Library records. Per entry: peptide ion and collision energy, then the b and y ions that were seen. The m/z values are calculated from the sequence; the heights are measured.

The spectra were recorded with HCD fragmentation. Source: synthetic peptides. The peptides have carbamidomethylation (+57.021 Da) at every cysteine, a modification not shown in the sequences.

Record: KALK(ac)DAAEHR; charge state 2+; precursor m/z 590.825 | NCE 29
175.119  0.53 [y1], 200.139  0.14 [b2], 312.178  0.97 [y2], 313.223  0.11 [b3],
441.220  0.12 [y3], 483.329  0.14 [b4], 491.259  0.81 [y8^2], 512.258  0.21 [y4],
526.778  0.90 [y9^2], 583.295  0.58 [y5], 598.356  0.47 [b5], 698.322  0.76 [y6],
868.427  0.74 [y7], 869.473  0.65 [b8], 981.511  0.76 [y8], 1006.532  0.18 [b9],
1052.548  1.00 [y9]

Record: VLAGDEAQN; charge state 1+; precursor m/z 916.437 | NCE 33
213.160  1.00 [b2], 261.119  0.84 [y2], 284.197  0.31 [b3], 332.156  0.26 [y3],
341.218  0.18 [b4], 456.245  0.34 [b5], 461.199  0.19 [y4], 585.288  0.46 [b6],
633.247  0.07 [y6], 656.325  0.37 [b7], 704.285  0.12 [y7], 784.384  0.12 [b8]

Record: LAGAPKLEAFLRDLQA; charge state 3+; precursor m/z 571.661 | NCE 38
185.128  1.00 [b2], 218.114  0.11 [y2], 242.150  0.86 [b3], 313.187  0.15 [b4],
331.198  0.03 [y3], 538.335  0.15 [b6], 602.326  0.25 [y5], 634.380  0.04 [b12^2],
651.419  0.04 [b7], 652.372  0.15 [y11^2], 691.893  0.50 [b13^2], 700.898  0.54 [y12^2],
715.410  0.33 [y6], 736.417  0.03 [y13^2], 748.435  0.10 [b14^2], 764.928  0.11 [y14^2],
780.461  0.06 [b8], 800.446  0.23 [y15^2], 812.464  0.04 [b15^2], 851.499  0.08 [b9],
862.478  0.41 [y7], 933.515  0.62 [y8], 998.567  0.03 [b10], 1062.558  0.78 [y9],
1175.642  0.86 [y10], 1303.737  0.17 [y11], 1382.779  0.03 [b13], 1400.790  0.07 [y12]

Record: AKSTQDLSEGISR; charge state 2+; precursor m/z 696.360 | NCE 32
175.119  0.08 [y1], 200.139  0.44 [b2], 262.151  0.09 [y2], 287.171  0.12 [b3],
375.235  0.02 [y3], 388.219  0.04 [b4], 432.257  0.20 [y4], 502.754  0.02 [y9^2],
516.278  0.04 [b5], 561.299  0.09 [y5], 631.305  0.09 [b6], 648.331  0.33 [y6],
660.841  0.24 [y12^2], 744.389  0.03 [b7], 761.415  0.34 [y7], 831.421  0.02 [b8],
876.442  0.39 [y8], 960.463  0.01 [b9], 1004.501  0.26 [y9], 1017.485  0.01 [b10],
1105.548  0.35 [y10], 1130.569  0.02 [b11], 1192.580  1.00 [y11]

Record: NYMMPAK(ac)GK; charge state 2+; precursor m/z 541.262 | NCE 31
147.113  0.03 [y1], 204.134  0.03 [y2], 271.668  0.04 [y5^2], 278.114  0.34 [b2],
337.189  0.02 [y6^2], 374.240  0.15 [y3], 409.154  0.39 [b3], 445.277  0.06 [y4],
542.330  1.00 [y5], 673.370  0.50 [y6], 804.411  0.60 [y7]

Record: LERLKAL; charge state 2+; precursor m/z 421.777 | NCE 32
132.102  0.58 [y1], 203.139  0.42 [y2], 243.134  0.09 [b2], 300.713  0.03 [y5^2],
320.711  0.11 [b5^2], 331.234  0.06 [y3], 356.229  0.86 [b6^2], 365.235  0.28 [y6^2],
399.235  0.33 [b3], 444.318  0.03 [y4], 512.319  0.13 [b4], 600.419  0.18 [y5],
640.414  1.00 [b5], 711.451  0.36 [b6], 729.462  0.83 [y6]